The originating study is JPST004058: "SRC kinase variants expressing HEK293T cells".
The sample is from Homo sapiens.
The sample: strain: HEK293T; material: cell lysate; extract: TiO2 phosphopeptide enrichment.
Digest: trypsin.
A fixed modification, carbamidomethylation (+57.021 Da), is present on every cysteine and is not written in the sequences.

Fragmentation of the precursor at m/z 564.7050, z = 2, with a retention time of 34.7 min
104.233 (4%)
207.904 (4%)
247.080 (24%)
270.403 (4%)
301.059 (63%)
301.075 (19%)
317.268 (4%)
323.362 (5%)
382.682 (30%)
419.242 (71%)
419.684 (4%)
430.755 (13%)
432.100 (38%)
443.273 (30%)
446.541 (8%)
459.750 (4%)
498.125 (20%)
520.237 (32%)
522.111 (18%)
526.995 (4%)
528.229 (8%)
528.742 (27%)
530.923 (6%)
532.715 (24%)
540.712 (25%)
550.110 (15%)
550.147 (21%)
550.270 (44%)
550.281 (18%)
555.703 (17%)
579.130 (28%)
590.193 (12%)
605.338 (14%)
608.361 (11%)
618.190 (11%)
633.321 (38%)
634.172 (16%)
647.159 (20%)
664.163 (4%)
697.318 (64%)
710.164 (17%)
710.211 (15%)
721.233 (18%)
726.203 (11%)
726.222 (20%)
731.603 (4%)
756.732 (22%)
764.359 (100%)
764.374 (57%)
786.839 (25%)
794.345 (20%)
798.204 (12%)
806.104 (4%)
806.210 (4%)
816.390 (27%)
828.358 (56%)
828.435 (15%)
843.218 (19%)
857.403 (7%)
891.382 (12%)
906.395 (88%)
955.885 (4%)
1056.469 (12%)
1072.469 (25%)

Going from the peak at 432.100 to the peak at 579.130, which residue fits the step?
The residue mass of methionine (M) with oxidation is 147.035, which matches the gap of 147.030.

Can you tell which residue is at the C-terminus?
It is arginine (R).

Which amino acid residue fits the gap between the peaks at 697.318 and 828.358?
The gap equals 131.040 and corresponds to methionine (M), which has a residue mass of 131.040.

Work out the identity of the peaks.
764.36 y6-CH4SO, 419.24 y3, 697.32 y5, 301.06 b2, 828.36 y6, 432.10 b3, 633.32 y5-CH4SO, 579.13 b4, 550.28 y4, 522.11 internal Y[Phospho]MM[Oxidation], 555.70 precursor-H2O++

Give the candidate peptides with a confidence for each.
* GY[Phospho]MM[Oxidation]MFPR (0.90)
* GY[Phospho]MMM[Oxidation]FPR (0.10)
Positional isomers that this scan does not fully resolve.